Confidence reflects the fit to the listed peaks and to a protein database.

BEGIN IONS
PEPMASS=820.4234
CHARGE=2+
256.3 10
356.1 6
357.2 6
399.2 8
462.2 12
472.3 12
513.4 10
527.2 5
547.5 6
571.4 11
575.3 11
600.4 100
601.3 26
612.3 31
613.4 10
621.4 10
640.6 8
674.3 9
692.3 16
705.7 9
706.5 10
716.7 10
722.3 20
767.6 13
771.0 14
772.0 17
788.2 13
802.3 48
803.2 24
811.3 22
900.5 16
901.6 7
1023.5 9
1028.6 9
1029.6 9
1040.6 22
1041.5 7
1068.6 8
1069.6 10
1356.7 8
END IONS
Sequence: [Carbamidomethyl]-LLDNVQANDPAREK
Confidence: likely, 70%
Observed mass: 1638.832 Da
Annotation: 256.3 = a2 | 399.2 = b3 | 513.4 = b4 | 600.4 = y5 | 601.3 = y5 13C | 612.3 = b5 | 613.4 = b5 13C | 621.4 = y11 2+ | 722.3 = b6-H2O | 900.5 = y8 | 901.6 = y8 13C | 1023.5 = b9-NH3 | 1028.6 = y9 | 1040.6 = b9 | 1041.5 = b9 13C | 1356.7 = y12

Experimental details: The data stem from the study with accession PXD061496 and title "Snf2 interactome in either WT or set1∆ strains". The sample under study is from Saccharomyces cerevisiae. The study asks whether the histone H3K4 methyltransferase complex SET1C/COMPASS interacts with and methylates the SWI/SNF remodeler subunit Snf2 in vivo. GFP-tagged Snf2 was affinity-purified with GFP nanobodies from wild-type and set1 deletion yeast strains (three biological replicates each, plus untagged controls), and co-purifying proteins and modifications were identified by LC-MS/MS. Experimental condition: material: Snf2-GFP affinity purification; extract: GFP nanobody pull-down, in-gel trypsin digest. Digestion enzyme: trypsin. The peptides were measured on Orbitrap Fusion. MS2 resolution: low (0.5 m/z tolerance).